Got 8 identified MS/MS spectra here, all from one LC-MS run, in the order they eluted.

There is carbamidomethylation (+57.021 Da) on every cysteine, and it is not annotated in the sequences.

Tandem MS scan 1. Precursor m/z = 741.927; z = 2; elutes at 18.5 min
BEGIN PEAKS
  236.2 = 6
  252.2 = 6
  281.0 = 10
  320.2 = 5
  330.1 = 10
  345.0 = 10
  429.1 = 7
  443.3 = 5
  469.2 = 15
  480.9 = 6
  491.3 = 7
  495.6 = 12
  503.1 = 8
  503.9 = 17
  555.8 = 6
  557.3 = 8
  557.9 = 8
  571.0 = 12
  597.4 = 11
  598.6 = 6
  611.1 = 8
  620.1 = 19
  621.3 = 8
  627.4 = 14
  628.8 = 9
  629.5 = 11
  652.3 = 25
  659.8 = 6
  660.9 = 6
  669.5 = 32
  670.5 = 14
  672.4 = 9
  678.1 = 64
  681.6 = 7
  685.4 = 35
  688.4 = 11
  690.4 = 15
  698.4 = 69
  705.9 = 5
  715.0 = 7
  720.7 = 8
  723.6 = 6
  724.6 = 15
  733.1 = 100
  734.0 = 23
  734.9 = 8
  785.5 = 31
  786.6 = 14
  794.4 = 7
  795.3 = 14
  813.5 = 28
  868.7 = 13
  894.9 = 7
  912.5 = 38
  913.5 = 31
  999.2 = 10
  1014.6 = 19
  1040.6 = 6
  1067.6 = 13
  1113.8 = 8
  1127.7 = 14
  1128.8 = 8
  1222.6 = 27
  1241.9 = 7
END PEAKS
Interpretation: ILESKVDTKAHNK [firm, 99%]
Fragment annotation: 733.1 is p-H2O^2+, 698.4 is y6, 912.5 is y8, 685.4 is y12^2+, 785.5 is b7, 813.5 is y7, 1222.6 is b11, 1014.6 is b9, 469.2 is y4, 670.5 is b6, 1127.7 is y10, 786.6 is b7 M+1, 1067.6 is b10-H2O, 597.4 is y5, 628.8 is y11^2+, 1128.8 is y10 M+1, 1040.6 is y9, 443.3 is b4

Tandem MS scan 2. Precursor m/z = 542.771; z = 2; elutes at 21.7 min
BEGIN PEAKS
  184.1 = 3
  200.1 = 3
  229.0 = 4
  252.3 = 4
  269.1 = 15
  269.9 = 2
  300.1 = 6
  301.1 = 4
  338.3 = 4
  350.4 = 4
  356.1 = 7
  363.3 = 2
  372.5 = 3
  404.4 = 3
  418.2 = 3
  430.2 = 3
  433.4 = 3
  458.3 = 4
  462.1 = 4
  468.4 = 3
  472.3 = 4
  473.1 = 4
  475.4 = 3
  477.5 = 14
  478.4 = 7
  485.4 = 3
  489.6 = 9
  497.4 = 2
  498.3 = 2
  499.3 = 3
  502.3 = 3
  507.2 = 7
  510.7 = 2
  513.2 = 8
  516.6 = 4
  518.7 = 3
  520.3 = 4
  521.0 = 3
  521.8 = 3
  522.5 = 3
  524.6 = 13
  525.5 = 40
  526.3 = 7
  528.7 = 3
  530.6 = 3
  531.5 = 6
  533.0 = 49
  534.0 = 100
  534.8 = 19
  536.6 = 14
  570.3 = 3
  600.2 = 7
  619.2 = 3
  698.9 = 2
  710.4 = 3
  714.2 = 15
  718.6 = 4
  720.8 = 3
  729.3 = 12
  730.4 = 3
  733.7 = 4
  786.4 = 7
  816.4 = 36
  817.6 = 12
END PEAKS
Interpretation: MHSESPIQR [firm, 98%]
Fragment annotation: 534.0 is p-H2O^2+, 816.4 is y7, 269.1 is b2, 477.5 is y8^2+, 817.6 is y7 M+1, 729.3 is y6, 356.1 is b3, 730.4 is y6 M+1

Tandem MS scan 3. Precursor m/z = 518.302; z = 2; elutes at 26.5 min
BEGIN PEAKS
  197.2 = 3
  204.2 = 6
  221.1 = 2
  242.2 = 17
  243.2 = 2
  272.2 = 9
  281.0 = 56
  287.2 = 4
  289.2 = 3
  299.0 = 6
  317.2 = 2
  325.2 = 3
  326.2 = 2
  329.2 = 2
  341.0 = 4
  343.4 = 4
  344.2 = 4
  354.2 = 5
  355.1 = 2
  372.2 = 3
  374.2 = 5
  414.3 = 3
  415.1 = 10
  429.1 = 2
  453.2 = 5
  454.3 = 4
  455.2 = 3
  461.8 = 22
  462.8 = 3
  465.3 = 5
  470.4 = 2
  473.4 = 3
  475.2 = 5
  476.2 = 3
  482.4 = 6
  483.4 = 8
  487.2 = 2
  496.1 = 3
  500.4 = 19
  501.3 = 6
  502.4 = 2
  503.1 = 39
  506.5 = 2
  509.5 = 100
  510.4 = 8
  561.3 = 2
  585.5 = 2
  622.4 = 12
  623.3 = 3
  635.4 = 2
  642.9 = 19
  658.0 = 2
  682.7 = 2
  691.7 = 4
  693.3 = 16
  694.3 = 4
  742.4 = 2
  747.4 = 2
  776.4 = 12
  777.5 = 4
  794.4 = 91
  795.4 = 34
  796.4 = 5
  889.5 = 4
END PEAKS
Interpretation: IKTAFGEAAK [firm, 99%]
Fragment annotation: 509.5 is p-H2O^2+, 794.4 is y8, 795.4 is y8 M+1, 461.8 is y9^2+, 242.2 is b2, 693.3 is y7, 622.4 is y6, 776.4 is y8-H2O, 272.2 is y3-NH3, 475.2 is y5, 694.3 is y7 M+1, 343.4 is b3, 889.5 is b9, 414.3 is b4, 623.3 is y6 M+1, 325.2 is b3-H2O, 289.2 is y3, 747.4 is b7

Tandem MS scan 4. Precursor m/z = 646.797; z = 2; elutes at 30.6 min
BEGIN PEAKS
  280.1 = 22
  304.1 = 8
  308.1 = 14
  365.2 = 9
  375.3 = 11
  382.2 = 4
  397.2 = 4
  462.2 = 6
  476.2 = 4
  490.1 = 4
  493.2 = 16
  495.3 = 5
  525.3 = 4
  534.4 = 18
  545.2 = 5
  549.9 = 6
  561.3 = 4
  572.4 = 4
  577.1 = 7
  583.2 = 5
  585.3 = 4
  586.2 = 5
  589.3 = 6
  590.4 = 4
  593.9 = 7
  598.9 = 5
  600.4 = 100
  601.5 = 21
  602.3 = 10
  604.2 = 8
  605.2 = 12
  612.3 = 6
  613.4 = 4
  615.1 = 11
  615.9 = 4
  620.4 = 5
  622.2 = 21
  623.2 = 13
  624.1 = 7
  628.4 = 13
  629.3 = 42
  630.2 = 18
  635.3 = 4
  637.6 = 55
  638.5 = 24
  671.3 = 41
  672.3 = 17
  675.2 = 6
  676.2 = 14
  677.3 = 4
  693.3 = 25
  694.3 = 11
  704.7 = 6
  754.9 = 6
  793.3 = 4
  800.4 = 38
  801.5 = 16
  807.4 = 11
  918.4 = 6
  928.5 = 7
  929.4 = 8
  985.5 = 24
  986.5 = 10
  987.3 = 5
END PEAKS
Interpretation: CFGQEAPQAER [firm, 99%]
Fragment annotation: 600.4 is y5, 637.6 is p-H2O^2+, 671.3 is y6, 800.4 is y7, 693.3 is b6, 985.5 is y9, 280.1 is a2, 601.5 is y5 M+1, 622.2 is b5, 672.3 is y6 M+1, 493.2 is b4, 801.5 is y7 M+1, 676.2 is b6-NH3, 308.1 is b2, 605.2 is b5-NH3, 694.3 is b6 M+1, 375.3 is y3, 986.5 is y9 M+1, 365.2 is b3, 304.1 is y2, 604.2 is b5-H2O, 928.5 is y8, 918.4 is b8, 675.2 is b6-H2O, 476.2 is b4-NH3, 677.3 is b6-NH3 M+1

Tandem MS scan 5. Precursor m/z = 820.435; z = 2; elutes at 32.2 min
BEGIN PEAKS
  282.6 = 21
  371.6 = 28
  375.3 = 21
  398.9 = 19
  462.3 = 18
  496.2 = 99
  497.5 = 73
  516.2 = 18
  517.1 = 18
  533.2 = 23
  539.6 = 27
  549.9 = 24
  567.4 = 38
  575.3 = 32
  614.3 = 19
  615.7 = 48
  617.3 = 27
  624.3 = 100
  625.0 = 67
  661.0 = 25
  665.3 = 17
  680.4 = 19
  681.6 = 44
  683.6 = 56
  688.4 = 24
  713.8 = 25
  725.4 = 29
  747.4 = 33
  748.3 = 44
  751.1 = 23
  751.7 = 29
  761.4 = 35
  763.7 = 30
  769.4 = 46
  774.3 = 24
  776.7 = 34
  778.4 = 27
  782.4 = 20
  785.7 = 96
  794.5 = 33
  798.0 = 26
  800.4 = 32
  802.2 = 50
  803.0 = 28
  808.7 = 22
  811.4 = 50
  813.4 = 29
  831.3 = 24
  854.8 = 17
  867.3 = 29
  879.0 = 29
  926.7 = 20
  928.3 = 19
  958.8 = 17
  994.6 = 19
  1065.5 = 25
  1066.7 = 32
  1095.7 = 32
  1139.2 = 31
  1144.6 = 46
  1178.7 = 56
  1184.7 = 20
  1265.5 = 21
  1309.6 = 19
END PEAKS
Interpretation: RSHDALEANALSVEK [firm, 99%]
Fragment annotation: 496.2 is b4, 1178.7 is b11, 811.4 is p-H2O^2+, 1144.6 is y11, 567.4 is b5, 747.4 is b14^2+, 575.3 is y5, 813.4 is y8-H2O, 1065.5 is b10, 533.2 is b10^2+, 1265.5 is b12, 375.3 is y3, 680.4 is b6, 994.6 is b9, 462.3 is y4

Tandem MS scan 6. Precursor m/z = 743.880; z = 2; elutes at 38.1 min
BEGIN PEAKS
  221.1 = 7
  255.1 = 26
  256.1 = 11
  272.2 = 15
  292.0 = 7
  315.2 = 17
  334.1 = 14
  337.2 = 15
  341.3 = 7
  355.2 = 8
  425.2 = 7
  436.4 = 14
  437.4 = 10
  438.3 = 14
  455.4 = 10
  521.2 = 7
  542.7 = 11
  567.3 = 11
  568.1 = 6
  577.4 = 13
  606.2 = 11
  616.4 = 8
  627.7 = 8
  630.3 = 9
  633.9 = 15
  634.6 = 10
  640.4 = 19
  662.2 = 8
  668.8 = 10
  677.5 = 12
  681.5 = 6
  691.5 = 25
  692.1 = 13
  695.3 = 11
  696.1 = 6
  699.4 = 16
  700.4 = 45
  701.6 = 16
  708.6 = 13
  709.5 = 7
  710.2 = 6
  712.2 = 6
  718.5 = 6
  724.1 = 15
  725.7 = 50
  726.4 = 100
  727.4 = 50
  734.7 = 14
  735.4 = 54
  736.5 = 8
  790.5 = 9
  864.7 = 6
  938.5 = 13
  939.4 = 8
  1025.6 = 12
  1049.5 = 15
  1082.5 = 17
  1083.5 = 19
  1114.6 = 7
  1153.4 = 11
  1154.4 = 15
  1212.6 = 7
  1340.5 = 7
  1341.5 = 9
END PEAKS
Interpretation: GYIAGSGWKEYQK [firm, 99%]
Fragment annotation: 1082.5 is y9, 1049.5 is b10, 633.9 is y11^2+, 334.1 is b3, 734.7 is p-H2O^2+, 438.3 is y3, 938.5 is y7, 577.4 is y10^2+, 1025.6 is y8, 606.2 is b7, 567.3 is y4, 695.3 is y5, 939.4 is y7 M+1, 521.2 is a6, 1340.5 is b12, 221.1 is b2, 1212.6 is b11

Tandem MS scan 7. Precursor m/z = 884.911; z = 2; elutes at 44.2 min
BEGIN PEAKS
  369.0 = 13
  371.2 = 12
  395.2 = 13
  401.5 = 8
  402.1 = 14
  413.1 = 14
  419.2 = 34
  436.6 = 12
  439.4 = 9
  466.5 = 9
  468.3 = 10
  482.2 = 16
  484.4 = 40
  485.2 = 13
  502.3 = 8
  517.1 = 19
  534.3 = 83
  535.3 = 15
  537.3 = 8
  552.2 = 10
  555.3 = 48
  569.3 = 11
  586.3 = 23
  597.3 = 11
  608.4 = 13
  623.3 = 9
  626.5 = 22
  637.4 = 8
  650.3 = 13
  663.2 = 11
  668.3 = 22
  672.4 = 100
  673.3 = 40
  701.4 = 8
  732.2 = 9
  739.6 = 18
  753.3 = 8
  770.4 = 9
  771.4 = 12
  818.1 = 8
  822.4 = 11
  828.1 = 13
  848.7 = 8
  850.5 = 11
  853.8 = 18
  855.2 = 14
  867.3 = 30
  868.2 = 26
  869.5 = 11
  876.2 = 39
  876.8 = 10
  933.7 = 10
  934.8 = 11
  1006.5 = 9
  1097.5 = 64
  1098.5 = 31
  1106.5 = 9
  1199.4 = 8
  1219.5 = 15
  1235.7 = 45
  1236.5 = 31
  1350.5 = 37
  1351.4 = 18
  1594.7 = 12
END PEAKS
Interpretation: RFDDETMSDAVNVNR [good, 90%]
Fragment annotation: 672.4 is y6, 534.3 is b4, 1097.5 is b9, 1235.7 is y11, 673.3 is y6 M+1, 484.4 is y4-H2O, 876.2 is p-H2O^2+, 1350.5 is y12, 419.2 is b3, 1098.5 is b9 M+1, 1236.5 is y11 M+1, 1351.4 is y12 M+1, 535.3 is b4 M+1, 485.2 is y4-H2O M+1, 1594.7 is b14, 371.2 is y3-NH3, 1106.5 is y10, 770.4 is y7-NH3, 502.3 is y4

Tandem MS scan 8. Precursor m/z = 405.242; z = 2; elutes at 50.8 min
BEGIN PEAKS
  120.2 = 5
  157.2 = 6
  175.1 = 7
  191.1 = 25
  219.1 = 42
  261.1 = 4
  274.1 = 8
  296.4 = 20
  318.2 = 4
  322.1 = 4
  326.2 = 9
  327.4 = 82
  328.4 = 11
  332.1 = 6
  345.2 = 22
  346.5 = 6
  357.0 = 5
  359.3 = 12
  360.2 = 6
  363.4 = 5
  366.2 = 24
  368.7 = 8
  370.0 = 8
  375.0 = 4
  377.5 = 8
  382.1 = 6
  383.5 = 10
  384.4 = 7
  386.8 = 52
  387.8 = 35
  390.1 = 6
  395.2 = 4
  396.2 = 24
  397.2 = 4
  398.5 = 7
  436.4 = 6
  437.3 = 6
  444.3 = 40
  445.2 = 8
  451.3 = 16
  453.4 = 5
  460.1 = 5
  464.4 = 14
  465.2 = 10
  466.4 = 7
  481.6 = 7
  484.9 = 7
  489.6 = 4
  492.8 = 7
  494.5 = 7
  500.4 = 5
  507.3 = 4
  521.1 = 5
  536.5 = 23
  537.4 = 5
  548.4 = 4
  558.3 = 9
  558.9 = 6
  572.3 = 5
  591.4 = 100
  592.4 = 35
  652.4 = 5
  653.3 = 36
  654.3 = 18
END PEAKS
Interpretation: AFFVAVR [firm, 99%]
Fragment annotation: 591.4 is y5, 327.4 is y3-H2O, 219.1 is b2, 444.3 is y4, 592.4 is y5 M+1, 191.1 is a2, 366.2 is b3, 396.2 is p-H2O^2+, 536.5 is b5, 345.2 is y3, 296.4 is y5^2+, 370.0 is y6^2+, 445.2 is y4 M+1, 274.1 is y2, 175.1 is y1, 157.2 is y1-H2O, 120.2 is Imm-F, 537.4 is b5 M+1

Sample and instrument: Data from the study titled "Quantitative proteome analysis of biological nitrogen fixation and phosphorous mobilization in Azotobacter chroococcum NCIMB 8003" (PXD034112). Sample conditions: organism: Azotobacter chroococcum; strain: NCIMB 8003; material: cells. The protease used was trypsin. Which instrument and fragmentation? Orbitrap Fusion and CID. Fragments were measured at unit resolution, so match them within 0.5 m/z.